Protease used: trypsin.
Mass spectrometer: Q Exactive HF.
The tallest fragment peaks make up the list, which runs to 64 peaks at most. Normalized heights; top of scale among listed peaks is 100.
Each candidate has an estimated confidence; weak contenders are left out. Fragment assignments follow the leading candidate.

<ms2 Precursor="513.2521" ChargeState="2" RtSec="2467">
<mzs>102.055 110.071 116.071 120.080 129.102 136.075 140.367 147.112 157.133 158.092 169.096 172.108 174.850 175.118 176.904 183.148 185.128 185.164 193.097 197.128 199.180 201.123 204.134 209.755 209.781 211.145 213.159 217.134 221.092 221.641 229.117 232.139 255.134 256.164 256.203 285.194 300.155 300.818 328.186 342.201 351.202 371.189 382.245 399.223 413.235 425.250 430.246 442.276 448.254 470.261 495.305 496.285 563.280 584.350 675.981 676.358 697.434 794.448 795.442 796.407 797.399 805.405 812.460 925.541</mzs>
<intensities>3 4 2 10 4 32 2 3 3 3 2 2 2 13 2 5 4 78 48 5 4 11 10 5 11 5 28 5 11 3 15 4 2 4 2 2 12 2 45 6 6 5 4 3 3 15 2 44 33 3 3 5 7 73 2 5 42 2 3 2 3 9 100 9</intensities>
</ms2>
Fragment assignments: 147.112 y(1)+; 204.134 y(2)+; 351.202 y(3)+; 448.254 y(4)+; 563.280 y(5)+; 676.358 y(6)+; 805.405 y(7)+; 221.092 b(2)+; 129.102 y(1)-H2O+; 430.246 y(4)-H2O+; 193.097 a(2)+; 102.055 immonium E; 120.080 immonium F; 136.075 immonium Y
Best hit: GYEIDPFGK (firm)
Molecular formula: C48H68N10O15
Explained intensity: 23%
Stretches of unproven order: G1-Y2
Likely interfering peptide: VLDLAAPIGR, charge 2, m/z 512.81; its peaks: 175.118 y(1)+; 213.159 b(2)+; 232.139 y(2)+; 328.186 b(3)+; 442.276 y(4)+; 584.350 y(6)+; 697.434 y(7)+; 812.460 y(8)+; 925.541 y(9)+